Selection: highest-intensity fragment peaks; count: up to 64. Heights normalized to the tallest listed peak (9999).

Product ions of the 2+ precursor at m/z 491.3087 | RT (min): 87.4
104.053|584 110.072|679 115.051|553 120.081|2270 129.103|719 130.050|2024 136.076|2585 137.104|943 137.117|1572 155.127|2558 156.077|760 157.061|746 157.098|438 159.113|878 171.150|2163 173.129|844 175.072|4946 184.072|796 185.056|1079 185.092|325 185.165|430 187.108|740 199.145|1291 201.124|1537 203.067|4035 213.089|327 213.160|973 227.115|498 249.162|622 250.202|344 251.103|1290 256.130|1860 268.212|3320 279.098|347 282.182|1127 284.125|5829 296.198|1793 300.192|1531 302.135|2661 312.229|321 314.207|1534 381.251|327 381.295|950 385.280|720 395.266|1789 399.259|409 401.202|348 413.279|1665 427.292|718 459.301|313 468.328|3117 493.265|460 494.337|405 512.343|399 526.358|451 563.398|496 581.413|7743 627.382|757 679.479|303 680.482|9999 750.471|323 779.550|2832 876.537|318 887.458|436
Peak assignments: y6 680.482, y5 581.413, b3-H2O 284.125, a2 175.072, b2 203.067, y2 268.212, y4 468.328, y7 779.550, b3 302.135, y1 155.127, int. VV-CO 171.150, int. LSL-H2O 296.198, int. VLSL 413.279, y1-H2O 137.117, int. LS 201.124, int. LSL 314.207, int. VLS 300.192, int. VV 199.145, int. VLS-H2O 282.182, b2-H2O 185.056, int. VL 213.160, y3 381.295, int. SV-CO 159.113, int. LS-CO 173.129, int. SV 187.108, int. LSLL 427.292, y5-H2O 563.398, int. VL-CO 185.165, int. SVVL 399.259, b4 401.202, y2-H2O 250.202, int. VVL 312.229
Proposed sequence: DSVVLSLLK(+8)
ID confidence: 99%
Mods: a heavy SILAC label on K9; Chemical formula: C38[13C]6H80N8[15N]2O14; Monoisotopic mass: 980.5997 Da; Error: +3.2 ppm; Explained intensity: 73%; Backbone bonds with an ion: 7 of 8; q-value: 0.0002; From protein: Centromere/kinetochore protein zw10 homolog (ZW10, O43264); Position in protein: 102-110; Taxon: Homo sapiens; Neutral mass: 980.603 Da; Order not shown by the fragments: D1-S2

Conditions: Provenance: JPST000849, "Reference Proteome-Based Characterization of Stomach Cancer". Origin (species): Homo sapiens. Sample conditions: strain: SNU-16; material: cells; health: stomach cancer; fraction: fraction 6. The proteins were cleaved with trypsin. The mass spectrometer used was Q Exactive, with HCD as the fragmentation method.